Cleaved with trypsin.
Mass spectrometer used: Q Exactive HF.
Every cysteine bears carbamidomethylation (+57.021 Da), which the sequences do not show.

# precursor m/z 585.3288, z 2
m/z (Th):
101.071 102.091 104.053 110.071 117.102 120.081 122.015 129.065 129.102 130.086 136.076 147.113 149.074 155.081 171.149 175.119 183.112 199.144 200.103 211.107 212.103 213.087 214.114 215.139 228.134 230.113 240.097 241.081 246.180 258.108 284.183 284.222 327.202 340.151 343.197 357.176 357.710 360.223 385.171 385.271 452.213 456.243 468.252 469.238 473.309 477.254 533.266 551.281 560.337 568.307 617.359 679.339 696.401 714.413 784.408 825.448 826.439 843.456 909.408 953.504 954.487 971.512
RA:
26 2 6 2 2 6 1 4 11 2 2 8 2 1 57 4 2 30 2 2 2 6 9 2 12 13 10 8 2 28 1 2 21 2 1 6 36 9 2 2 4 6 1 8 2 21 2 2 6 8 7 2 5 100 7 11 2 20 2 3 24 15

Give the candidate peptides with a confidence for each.
VVQEPGSLNVK (0.99)

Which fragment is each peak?
y1+ at 147.113, y2+ at 246.180, y3+ at 360.223, y4+ at 473.309, y5+ at 560.337, y6+ at 617.359, y7+ at 714.413, y7++ at 357.710, y8+ at 843.456, y9+ at 971.512, b2+ at 199.144, b3+ at 327.202, b4+ at 456.243, y1-H2O+ at 129.102, y1-NH3+ at 130.086, y3-NH3+ at 343.197, y7-H2O+ at 696.401, y8-H2O+ at 825.448, y9-H2O+ at 953.504, y9-NH3+ at 954.487, y9-H2O++ at 477.254, b7-H2O+ at 679.339, a2+ at 171.149, internal-PG at 155.081, internal-VQ at 228.134, internal-QE-CO at 230.113, internal-QE-H2O at 240.097, internal-QE at 258.108, internal-VQE at 357.176, internal-PGSLN at 469.238, internal-PGSLNV at 568.307, imm(Q) at 101.071

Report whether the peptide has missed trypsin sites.
The peptide contains none.

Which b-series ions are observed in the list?
b2, b3 and b4.

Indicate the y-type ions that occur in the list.
y1, y2, y3, y4, y5, y6, y7, y8 and y9.

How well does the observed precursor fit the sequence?
Taking 585.3299 as the calculated m/z, the error equals -1.8 ppm.